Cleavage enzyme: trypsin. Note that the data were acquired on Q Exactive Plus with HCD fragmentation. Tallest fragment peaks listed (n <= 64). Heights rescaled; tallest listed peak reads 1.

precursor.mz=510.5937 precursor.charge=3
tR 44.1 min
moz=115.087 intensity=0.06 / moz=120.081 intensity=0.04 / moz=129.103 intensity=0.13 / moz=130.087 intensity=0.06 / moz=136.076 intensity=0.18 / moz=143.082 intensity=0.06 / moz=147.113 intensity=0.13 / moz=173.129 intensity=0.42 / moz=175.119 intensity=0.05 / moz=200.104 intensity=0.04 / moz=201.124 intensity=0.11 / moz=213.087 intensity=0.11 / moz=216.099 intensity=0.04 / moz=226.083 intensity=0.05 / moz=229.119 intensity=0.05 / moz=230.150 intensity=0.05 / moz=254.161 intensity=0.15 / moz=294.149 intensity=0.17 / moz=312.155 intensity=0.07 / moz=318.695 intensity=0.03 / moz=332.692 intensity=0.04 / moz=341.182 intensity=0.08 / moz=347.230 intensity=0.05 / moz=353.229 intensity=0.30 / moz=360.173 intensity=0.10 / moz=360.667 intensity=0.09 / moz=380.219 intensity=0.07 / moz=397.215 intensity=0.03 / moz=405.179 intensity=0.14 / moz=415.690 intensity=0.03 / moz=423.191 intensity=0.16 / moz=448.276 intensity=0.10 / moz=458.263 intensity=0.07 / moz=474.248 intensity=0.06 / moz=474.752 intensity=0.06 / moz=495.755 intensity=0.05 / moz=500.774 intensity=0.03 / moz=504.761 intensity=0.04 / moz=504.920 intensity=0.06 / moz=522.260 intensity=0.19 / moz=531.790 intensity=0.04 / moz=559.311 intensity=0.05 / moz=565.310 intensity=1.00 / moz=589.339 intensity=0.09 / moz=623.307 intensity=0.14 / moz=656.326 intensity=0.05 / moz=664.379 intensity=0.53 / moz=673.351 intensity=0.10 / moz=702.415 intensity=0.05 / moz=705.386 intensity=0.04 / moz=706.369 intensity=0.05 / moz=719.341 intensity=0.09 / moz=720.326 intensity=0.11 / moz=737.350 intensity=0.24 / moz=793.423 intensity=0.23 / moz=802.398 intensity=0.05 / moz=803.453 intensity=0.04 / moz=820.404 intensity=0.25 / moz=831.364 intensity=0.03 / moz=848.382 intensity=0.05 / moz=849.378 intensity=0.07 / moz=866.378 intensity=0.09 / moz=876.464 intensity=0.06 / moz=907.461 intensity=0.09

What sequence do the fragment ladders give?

The precursor ion at m/z 510.5937 carries charge 3+, so its neutral mass is 1528.759 Da.

y series, read from the C-terminus, starting from water plus a proton (19.018):
y1 147.113: +128.095 = K
y2 294.149: +147.036 = M(+15.99)
y3 423.191: +129.042 = E
y4 522.260: +99.069 = V
y5 623.307: +101.047 = T
y6 737.350: +114.043 = N
Final y -> MH+: 792.42 = residues left unassigned

From a start of one proton (1.007), the b ions read from the N-terminal end:
b2 254.161: +253.154 = a mass that would fit P + R
b3 353.229: +99.068 = V
b5 565.310: +212.081 = a mass that would fit D + P
b6 664.379: +99.069 = V
b7 793.423: +129.044 = E
b8 907.461: +114.038 = N

What the steps support is [253.154]V[212.081]VENTVEM[Oxidation]K; they leave the rest open.

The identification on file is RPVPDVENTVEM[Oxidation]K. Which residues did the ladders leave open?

- RP: calculated 253.154, observed 253.154
- PD: calculated 212.080, observed 212.081
The whole peptide comes to 1528.756 Da, against 1528.759 measured.

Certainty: almost certain, 99%
Annotation:
y1	147.113
y2	294.149
y3	423.191
y4	522.260
y5	623.307
y5^2	312.155
y6	737.350
b2	254.161
b3	353.229
b5	565.310
b6	664.379
b6^2	332.692
b7	793.423
b7^2	397.215
b8	907.461
b9^2	504.761
y1-H2O	129.103
y1-NH3	130.087
y2-CH4SO	230.150
y3-H2O	405.179
y4-CH4SO	458.263
y5-CH4SO	559.311
y6-CH4SO	673.351
y6-H2O	719.341
y6-NH3	720.326
y6-H2O^2	360.173
y6-NH3^2	360.667
y7-CH4SO	802.398
y7-H2O	848.382
b9-H2O^2	495.755
p-NH3^3	504.920
int TV-CO	173.129
int TV	201.124
int PD	213.087
int NT	216.099
int VE	229.119